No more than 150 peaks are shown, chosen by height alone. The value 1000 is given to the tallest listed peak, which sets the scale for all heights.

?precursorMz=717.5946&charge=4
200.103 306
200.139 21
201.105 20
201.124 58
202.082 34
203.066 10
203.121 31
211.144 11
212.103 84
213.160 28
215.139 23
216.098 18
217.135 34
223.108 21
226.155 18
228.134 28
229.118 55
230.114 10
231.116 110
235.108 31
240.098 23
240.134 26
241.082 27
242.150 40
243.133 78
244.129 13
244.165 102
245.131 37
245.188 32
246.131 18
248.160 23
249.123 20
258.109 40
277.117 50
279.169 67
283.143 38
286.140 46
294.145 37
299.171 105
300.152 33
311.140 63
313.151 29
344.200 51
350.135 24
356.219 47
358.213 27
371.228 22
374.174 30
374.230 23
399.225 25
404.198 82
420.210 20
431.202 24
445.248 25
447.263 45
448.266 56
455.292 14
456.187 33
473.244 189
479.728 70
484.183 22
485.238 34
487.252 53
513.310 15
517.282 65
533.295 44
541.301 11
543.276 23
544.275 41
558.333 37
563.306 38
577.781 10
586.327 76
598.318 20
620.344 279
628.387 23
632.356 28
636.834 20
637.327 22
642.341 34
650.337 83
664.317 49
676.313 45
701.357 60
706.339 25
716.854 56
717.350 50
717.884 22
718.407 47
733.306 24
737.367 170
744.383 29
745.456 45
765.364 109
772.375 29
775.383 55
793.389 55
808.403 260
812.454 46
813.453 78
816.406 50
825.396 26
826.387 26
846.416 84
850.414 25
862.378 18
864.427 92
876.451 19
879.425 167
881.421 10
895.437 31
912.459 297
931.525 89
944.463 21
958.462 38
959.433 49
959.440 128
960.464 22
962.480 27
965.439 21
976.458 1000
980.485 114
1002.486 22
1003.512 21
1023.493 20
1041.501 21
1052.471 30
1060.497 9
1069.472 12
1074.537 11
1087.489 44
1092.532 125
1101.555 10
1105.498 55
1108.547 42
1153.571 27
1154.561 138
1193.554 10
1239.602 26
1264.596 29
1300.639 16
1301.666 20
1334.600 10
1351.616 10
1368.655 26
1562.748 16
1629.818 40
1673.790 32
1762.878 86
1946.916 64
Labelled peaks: b2 200.103, b2 iso1 201.105, y2-H2O 226.155, y2 244.165, int VAD 286.140, b3 299.171, int PNT 313.151, int FDS 350.135, int VADI 399.225, y3 404.198, y7-H2O++ 431.202, y8-H2O++ 479.728, b5 485.238, y4 517.282, b6 598.318, y5 664.317, int PNTM(ox)LC(cam) 733.306, y6 765.364, b15++ 825.396, y7-NH3 862.378, y8-CH4SO 912.459, b9 944.463, y8-NH3 959.433, y8 976.458, y9-CH4SO 1041.501, y9-H2O 1087.489, y9 1105.498, b14 1562.748, b16 1762.878
First choice: AQVADINTMDKLFDSIEPNTM(ox)LC(cam)PK
Confidence: 99%
Mods: oxidation on M21 and carbamidomethylation on C23
Calculated monoisotopic mass: 2866.3551 Da
Mass error: -2.0 ppm
Explained intensity: 34%
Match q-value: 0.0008
Protein match: Acid phosphatase (NEMVEDRAFT_v1g239170, A7RLP2)
Position in protein: 184-208
Precursor neutral mass: 2866.349 Da
Order taken from the database: A1-Q2, A4-D5, N7-M9, D10-D14, P18-N19, P24-K25

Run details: Sample: Nematostella vectensis. Proteins were proteolysed with trypsin. Instrument used: Q Exactive. Fragments with a clear isotope pattern were recalculated as singly charged ions.